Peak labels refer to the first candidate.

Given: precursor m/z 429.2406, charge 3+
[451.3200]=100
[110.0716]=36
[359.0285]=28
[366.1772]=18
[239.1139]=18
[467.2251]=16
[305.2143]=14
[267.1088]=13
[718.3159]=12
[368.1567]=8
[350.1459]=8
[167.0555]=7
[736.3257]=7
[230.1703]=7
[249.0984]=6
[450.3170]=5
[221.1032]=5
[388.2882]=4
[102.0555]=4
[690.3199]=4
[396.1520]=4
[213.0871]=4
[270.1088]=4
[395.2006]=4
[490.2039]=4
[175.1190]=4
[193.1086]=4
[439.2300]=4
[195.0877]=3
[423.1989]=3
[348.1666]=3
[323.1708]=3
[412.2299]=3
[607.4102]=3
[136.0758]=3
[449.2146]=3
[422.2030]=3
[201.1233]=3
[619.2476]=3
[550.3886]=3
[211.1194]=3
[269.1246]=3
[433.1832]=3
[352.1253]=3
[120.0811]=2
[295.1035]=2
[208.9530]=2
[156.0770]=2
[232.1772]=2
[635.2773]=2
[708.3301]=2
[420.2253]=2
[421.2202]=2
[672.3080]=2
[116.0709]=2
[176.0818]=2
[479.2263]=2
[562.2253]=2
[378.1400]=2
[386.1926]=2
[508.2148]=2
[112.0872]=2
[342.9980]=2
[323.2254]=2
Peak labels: 451.3200 (y1+), 550.3886 (y2+), 607.4102 (y3+), 366.1772 (b3+), 467.2251 (b4+), 736.3257 (b7+), 348.1666 (b3-H2O+), 449.2146 (b4-H2O+), 718.3159 (b7-H2O+), 201.1233 (a2+), 439.2300 (a4+), 708.3301 (a7+), 211.1194 (int HT-CO), 213.0871 (int PD), 221.1032 (int HT-H2O), 239.1139 (int HT), 249.0984 (int EH-H2O), 267.1088 (int EH), 270.1088 (int PDG), 350.1459 (int EHT-H2O), 368.1567 (int EHT), 102.0555 (E immonium), 110.0716 (H immonium), 305.2143 (cleaved tag)
Possible sequences:
1. VEHTPDGVK(tmtpro) 99%
Modifications: a TMTpro tag on K9
Chemical formula: C50[13C]7H93N13[15N]2O18
Explained intensity: 68%

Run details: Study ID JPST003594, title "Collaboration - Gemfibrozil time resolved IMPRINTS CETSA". Organism(s): Homo sapiens. The sample: strain: PC3; fraction: 18. Proteins were digested with trypsin. Note that the data were acquired on Q Exactive with HCD fragmentation.